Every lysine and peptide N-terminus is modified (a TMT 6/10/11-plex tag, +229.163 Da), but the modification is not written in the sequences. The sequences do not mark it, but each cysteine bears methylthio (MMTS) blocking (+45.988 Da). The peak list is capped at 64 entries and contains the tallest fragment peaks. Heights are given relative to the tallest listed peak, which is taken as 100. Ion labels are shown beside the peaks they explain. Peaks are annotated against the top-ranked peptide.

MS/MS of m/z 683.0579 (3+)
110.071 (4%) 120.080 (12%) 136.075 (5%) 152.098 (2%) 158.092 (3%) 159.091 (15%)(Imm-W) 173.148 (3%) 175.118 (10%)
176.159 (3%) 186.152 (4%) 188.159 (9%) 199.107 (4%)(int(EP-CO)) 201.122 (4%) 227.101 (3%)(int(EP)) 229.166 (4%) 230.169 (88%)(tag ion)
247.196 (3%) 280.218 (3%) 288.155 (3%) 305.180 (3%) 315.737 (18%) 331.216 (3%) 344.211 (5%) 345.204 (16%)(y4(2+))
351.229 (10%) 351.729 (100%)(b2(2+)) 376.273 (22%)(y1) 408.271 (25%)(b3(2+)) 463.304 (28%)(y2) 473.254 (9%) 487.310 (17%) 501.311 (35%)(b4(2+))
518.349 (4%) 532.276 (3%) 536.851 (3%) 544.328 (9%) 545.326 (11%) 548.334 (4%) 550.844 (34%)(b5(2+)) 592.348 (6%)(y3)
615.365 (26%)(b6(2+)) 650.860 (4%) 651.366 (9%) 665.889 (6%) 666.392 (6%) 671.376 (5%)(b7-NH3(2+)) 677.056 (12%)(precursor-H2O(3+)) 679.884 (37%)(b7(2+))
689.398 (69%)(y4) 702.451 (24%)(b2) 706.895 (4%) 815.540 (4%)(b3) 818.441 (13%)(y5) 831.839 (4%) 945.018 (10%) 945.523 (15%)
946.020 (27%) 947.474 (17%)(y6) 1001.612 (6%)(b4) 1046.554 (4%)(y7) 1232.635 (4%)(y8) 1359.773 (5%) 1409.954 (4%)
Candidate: KDIWVEEPESK (prob. 99%)
Precursor error: -4.3 ppm; Intensity explained: 69%; Backbone bonds with an ion: 9 of 10; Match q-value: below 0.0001; Protein match: Amine oxidase [flavin-containing] A (Maoa, P21396); Location: 469-479; Organism: Rattus norvegicus; Residues whose order the peaks leave open: K1-D2

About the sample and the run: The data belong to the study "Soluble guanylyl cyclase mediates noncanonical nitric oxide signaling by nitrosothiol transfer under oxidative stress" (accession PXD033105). The study covers Mus musculus and Rattus norvegicus. Digested with trypsin. Instrument: Q Exactive HF.